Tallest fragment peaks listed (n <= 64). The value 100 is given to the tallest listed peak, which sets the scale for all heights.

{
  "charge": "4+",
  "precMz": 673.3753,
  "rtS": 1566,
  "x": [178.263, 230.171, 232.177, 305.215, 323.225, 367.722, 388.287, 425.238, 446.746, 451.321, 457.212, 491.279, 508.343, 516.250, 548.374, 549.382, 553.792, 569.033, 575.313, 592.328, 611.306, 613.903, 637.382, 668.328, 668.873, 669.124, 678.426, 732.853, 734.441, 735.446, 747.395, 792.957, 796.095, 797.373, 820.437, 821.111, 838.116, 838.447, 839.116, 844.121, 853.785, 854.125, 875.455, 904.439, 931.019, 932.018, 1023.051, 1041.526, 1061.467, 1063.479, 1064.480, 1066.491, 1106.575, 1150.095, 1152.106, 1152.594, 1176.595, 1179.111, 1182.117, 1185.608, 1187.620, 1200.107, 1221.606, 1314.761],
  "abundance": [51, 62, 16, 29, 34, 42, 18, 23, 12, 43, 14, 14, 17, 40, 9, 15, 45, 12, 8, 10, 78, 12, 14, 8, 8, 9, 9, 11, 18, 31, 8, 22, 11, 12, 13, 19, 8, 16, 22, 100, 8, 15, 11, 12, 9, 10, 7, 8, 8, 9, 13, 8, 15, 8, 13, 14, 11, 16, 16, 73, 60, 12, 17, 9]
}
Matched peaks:
- intact tag, 305.215
- b6^2+, 446.746
- y1, 451.321
- b2, 491.279
- y4^2+, 549.382
- b8^2+, 553.792
- b3, 592.328
- b9^2+, 611.306
- y5^2+, 613.903
- b10^2+, 668.328
- parent-H2O^4+, 668.873
- parent-NH3^4+, 669.124
- y6^2+, 678.426
- b11^2+, 732.853
- y7^2+, 735.446
- b15^3+, 747.395
- y8^2+, 792.957
- b12^2+, 797.373
- b6-NH3, 875.455
- b14^2+, 904.439
- b8, 1106.575
- b9, 1221.606
Assignment: (tmtpro)-GETSGRVDDNEETIK(tmtpro)K(tmtpro) (confidence 99%)
Modified residues: a TMTpro tag on the N-terminus, a TMTpro tag on K15 and a TMTpro tag on K16 | Formula: C95[13C]21H195N25[15N]6O40 | Matched intensity: 33% | Cleavages seen: 10 of 15 | Protein match: Adenylate kinase isoenzyme 1 (Ak1, Q9R0Y5) | Observed mass: 2689.472 Da | Residues whose order the peaks leave open: G1-E2, S4-R6, V7-D8, T13-I14

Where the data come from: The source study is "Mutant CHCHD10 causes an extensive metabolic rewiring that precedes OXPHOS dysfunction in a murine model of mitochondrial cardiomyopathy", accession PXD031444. organism=Mus musculus. Conditions of this sample: material: heart. The proteins were cleaved with trypsin. Precursors were fragmented using HCD; instrument: Orbitrap Fusion Lumos.